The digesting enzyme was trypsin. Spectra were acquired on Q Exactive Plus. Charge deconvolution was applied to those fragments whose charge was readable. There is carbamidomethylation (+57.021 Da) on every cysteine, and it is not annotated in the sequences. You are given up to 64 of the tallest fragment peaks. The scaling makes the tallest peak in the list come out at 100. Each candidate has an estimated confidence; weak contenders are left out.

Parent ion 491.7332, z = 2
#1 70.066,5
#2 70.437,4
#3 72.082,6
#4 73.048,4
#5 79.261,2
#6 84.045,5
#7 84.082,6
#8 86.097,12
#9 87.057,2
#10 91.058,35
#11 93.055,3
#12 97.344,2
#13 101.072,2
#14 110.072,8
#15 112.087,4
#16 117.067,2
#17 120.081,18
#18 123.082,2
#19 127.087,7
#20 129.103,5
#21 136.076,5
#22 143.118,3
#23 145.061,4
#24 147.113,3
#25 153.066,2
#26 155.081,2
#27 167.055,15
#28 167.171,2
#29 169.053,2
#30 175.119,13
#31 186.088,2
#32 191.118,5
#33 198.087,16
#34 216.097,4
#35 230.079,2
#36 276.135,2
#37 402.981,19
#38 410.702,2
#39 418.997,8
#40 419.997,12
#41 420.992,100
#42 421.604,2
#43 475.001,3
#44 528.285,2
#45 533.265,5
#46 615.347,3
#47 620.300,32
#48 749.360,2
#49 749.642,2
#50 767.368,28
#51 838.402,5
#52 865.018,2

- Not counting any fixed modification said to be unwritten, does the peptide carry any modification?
  No.

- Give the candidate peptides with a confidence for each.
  {"GSAFSTQER": 0.99}

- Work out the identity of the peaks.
  y1 = 175.119 | y4 = 533.265 | y5 = 620.300 | y6 = 767.368 | y7 = 838.402 | b2 = 145.061 | b3 = 216.097 | y6-H2O = 749.360 | y7-H2O^2 = 410.702 | b3-H2O = 198.087 | a2 = 117.067 | E-H2O immonium = 84.045 | Q immonium = 101.072 | R-NH3 immonium = 112.087 | F immonium = 120.081

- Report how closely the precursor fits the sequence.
  Theoretical m/z 491.7331; mass error +0.3 ppm.

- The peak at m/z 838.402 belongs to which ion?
  m/z 838.402 is y7: the last 7 residues (AFSTQER), charge 1+.